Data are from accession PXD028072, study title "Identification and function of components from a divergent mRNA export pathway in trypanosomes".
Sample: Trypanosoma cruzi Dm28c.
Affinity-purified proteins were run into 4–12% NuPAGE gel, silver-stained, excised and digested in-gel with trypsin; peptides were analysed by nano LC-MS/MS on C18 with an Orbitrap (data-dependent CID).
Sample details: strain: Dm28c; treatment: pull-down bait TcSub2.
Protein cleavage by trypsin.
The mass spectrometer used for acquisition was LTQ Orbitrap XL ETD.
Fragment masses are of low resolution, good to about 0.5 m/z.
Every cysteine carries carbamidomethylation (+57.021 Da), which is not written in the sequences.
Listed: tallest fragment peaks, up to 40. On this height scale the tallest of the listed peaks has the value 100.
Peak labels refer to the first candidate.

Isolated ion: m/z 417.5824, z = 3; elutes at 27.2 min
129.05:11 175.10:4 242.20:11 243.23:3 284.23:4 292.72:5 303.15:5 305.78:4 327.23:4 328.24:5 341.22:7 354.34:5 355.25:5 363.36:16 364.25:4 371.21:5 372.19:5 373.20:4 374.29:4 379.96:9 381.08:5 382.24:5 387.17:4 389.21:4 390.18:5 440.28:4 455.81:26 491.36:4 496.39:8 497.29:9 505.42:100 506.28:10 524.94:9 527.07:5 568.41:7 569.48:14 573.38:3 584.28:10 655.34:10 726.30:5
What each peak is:
y1 +R 175.10
y2 +Q 303.15
y3 +H 440.28
y4 +G 497.29
y5 +S 584.28
y5 2+ 292.72
y6 +A 655.34
y6 2+ 328.24
y7 +A 726.30
y9 2+ +AL 455.81
y10 2+ +V 505.42
y11 2+ +K 569.48
y11 3+ 379.96
b2 +LK 242.20
b3 +V 341.22
Match: LKVALAASGHQR, confident, 99%
Elemental formula: C54H95N19O15 | Precursor error: -0.1 ppm | Intensity explained: 61% | Bond coverage: 10 of 11 | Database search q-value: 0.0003 | Measured neutral mass: 1249.725 Da | Order not fixed by the main ion series: A4-L5